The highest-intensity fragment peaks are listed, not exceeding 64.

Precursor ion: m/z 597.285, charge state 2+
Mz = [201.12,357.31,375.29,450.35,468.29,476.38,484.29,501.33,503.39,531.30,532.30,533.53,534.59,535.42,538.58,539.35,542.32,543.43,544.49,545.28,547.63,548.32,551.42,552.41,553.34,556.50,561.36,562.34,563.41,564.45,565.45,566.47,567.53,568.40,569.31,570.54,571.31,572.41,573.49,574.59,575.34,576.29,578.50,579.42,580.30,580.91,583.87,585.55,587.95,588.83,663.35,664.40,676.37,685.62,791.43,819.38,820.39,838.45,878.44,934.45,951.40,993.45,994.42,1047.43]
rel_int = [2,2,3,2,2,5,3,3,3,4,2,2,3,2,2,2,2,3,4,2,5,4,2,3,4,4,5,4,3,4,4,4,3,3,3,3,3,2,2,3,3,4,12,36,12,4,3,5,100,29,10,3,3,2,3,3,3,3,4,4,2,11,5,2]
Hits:
1) VTDSQSSDNIK 0.99
PTMs: none | Chemical formula: C47H80N14O22 | Calculated monoisotopic mass: 1192.5572 Da | Cleavages seen: 8 of 10 | Neutral mass: 1192.555 Da
Assignments:
- 201.12: b2
- 357.31: y3-17
- 375.29: a4
- 531.30: b5
- 576.29: y5
- 587.95: p-18^2
- 663.35: y6
- 664.40: y6 M+1
- 791.43: y7
- 820.39: b8
- 878.44: y8
- 934.45: b9
- 993.45: y9
- 994.42: y9 M+1
- 1047.43: b10

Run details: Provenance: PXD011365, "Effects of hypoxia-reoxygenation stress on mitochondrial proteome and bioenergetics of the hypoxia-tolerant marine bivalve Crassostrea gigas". The biological material was derived from Magallana gigas. Recorded for this sample: material: gill mitochondria; extract: phosphoprotein-enriched mitochondrial proteins. Peptides were produced with trypsin as the protease. Fragment masses are of low resolution, good to about 0.5 m/z.